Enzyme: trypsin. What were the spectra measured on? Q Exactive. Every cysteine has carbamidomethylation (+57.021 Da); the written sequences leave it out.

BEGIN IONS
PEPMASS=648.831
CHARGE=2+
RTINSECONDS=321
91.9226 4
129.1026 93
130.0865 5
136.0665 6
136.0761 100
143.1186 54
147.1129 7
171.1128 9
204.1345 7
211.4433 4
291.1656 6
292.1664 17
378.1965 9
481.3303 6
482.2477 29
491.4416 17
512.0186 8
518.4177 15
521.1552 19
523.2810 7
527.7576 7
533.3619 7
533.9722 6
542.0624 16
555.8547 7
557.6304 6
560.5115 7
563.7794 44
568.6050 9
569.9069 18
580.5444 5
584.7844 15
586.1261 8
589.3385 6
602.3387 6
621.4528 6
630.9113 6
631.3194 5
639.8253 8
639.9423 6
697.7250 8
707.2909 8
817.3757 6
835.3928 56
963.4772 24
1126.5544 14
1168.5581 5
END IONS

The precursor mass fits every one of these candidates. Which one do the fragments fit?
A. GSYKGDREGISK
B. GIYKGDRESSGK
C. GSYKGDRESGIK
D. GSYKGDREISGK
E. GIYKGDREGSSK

The answer is GIYKGDRESSGK, option B.

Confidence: 99%
Labelled peaks: y1-H2O = 129.1026, y1-NH3 = 130.0865, imm(Y) = 136.0761, a2 = 143.1186, y1 = 147.1129, b2 = 171.1128, y2 = 204.1345, y3 = 291.1656, internal YK = 292.1664, y4 = 378.1965, y9++ = 482.2477, y10++ = 563.7794, precursor-H2O++ = 639.8253, y8-H2O = 817.3757, y8 = 835.3928, y9 = 963.4772, y10 = 1126.5544